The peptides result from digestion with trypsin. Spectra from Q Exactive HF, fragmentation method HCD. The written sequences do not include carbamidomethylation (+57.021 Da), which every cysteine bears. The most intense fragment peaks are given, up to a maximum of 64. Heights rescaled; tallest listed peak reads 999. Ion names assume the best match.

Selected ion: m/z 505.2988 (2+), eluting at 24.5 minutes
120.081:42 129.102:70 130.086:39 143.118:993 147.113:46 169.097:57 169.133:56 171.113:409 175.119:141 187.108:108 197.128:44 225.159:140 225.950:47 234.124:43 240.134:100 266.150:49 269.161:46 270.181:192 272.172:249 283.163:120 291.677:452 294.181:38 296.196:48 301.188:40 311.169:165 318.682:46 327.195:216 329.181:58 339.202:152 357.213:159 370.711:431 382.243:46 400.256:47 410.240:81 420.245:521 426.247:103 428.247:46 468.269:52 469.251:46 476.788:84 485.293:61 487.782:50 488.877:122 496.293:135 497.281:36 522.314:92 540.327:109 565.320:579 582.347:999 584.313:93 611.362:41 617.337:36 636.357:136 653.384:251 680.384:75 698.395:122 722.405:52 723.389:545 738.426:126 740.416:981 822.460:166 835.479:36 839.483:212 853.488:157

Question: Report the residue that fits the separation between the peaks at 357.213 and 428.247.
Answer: Subtraction gives 71.034, which matches the residue mass of alanine (A) (71.037).

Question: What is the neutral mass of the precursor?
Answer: M = (m/z − 1.00728) × 2 = 1008.583 Da.

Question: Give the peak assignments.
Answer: 143.118 a2, 169.097 int AP, 171.113 b2, 175.119 y1, 187.108 int VS, 270.181 b3, 272.172 y2, 283.163 y5-17^2, 291.677 y5^2, 318.682 y6-17^2, 327.195 y6^2, 339.202 b4-18, 357.213 b4, 370.711 y7^2, 400.256 a5, 410.240 b5-18, 420.245 y8^2, 428.247 b5, 468.269 y4-17, 476.788 y9^2, 485.293 y4, 496.293 prec-18^2, 565.320 y5-17, 582.347 y5, 636.357 y6-17, 653.384 y6, 722.405 y7-18, 723.389 y7-17, 738.426 b8, 740.416 y7, 822.460 y8-17, 835.479 b9, 839.483 y8

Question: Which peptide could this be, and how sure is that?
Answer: {"GLVSAPGRPR": "99%"}

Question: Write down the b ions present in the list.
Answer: b2, b3, b4, b5, b8 and b9.

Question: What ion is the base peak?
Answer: That peak, m/z 582.347, is y5: the last 5 residues (PGRPR), charge 1+.